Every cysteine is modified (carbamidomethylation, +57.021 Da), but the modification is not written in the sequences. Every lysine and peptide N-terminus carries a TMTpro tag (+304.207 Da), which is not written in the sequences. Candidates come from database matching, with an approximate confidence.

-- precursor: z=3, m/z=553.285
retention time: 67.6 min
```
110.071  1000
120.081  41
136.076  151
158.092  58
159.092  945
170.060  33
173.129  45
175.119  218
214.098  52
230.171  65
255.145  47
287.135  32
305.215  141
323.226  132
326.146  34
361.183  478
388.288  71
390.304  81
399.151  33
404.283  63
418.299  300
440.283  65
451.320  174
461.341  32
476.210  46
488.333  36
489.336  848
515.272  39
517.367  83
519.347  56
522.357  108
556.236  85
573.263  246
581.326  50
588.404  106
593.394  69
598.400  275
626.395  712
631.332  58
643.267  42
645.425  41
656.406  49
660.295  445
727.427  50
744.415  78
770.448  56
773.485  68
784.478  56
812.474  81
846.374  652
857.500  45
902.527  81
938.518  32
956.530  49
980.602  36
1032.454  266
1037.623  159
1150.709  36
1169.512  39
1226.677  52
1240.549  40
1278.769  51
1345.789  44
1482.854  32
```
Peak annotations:
175.12,y1
361.18,y3
476.21,y4
573.26,y5
287.14,y5 2+
660.30,y6
846.37,y7
1032.45,y8
1169.51,y9
1240.55,y10
418.30,b1
489.34,b2
626.40,b3
812.47,b4
158.09,y1-NH3
556.24,y5-NH3
643.27,y6-NH3
390.30,a1
461.34,a2
598.40,a3
784.48,a4
399.15,PDGE internal
110.07,imm. H
159.09,imm. W
305.22,tag ion
Proposed peptides:
* IAHWWSPDGER | 99%
Elemental formula: C70[13C]7H109N19[15N]2O20
Explained intensity: 74%
Cleavages seen: 9 of 10
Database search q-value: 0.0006
Specificity: one end was not made by the enzyme

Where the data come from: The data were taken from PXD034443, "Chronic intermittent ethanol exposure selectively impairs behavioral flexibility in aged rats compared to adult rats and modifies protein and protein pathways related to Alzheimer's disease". The biological material was derived from Rattus norvegicus. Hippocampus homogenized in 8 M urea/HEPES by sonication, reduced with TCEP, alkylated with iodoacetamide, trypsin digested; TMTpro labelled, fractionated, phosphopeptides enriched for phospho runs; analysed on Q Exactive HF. The sample: material: hippocampus; time: young adult (8 weeks old at start); tmt mix: ethanol gavage and water gavage rats; fraction: 8. Protein digestion was performed with trypsin. Data acquired on Q Exactive HF.